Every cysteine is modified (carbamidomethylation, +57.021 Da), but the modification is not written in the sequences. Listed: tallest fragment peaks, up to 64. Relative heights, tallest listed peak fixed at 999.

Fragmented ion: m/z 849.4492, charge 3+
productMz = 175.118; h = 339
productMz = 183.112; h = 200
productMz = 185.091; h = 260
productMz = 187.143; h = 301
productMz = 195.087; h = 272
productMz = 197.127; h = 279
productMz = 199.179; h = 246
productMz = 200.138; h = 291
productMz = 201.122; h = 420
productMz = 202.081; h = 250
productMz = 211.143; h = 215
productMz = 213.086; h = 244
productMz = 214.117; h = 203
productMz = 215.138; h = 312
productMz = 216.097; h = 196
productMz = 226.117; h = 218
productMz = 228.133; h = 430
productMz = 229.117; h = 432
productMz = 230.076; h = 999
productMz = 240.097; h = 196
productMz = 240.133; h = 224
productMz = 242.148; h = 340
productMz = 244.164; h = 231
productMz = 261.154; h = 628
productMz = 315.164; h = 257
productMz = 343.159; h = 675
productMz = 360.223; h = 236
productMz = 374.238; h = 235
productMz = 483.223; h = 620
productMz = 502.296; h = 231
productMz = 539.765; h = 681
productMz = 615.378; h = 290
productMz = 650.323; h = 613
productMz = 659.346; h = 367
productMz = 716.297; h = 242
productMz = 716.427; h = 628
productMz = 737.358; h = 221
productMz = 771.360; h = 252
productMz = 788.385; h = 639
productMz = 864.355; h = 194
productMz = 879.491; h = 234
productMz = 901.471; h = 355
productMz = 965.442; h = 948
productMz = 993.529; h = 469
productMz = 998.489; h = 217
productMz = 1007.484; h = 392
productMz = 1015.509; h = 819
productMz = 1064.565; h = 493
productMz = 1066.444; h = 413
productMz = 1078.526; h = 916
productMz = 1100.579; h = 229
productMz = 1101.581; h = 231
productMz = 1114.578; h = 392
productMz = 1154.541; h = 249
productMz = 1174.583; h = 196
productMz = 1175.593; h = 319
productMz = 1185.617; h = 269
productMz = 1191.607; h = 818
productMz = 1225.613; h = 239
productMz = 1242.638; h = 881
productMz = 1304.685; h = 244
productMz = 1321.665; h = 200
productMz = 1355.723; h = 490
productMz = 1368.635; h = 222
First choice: GHLDNISNNLLIGAVNIENNAVNK
Probability: 0.99
Calculated monoisotopic mass: 2545.3249 Da; Precursor error: +0.4 ppm; Bond coverage: 15 of 23; From protein: Aconitate hydratase, mitochondrial (ACO2, A0A671VX76); Neutral mass: 2545.326 Da; Order taken from the database: G1-H2, L3-I6, N19-A21, N23-K24
Labelled peaks:
  261.154 y2
  360.223 y3
  659.346 y6
  788.385 y7
  901.471 y8
  1015.509 y9
  1114.578 y10
  1185.617 y11
  1242.638 y12
  1355.723 y13
  195.087 b2
  650.323 b6
  737.358 b7
  965.442 b9
  483.223 b9 2+
  1078.526 b10
  539.765 b10 2+
  1191.607 b11
  1304.685 b12
  771.360 y7-NH3
  998.489 y9-NH3
  1225.613 y12-NH3
  1174.583 b11-NH3
  183.112 internal IS-H2O
  200.138 internal NI-CO
  201.122 internal IS
  202.081 internal SN
  214.117 internal VN
  228.133 internal NI
  229.117 internal LD
  230.076 internal DN
  242.148 internal IGA
  315.164 internal NIS
  343.159 internal LDN

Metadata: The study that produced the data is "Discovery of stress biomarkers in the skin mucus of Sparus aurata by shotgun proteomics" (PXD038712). Sample from Sparus aurata. Experimental condition: material: skin mucus; treatment: hypoxia. Protease used: trypsin. The instrument used was Q Exactive.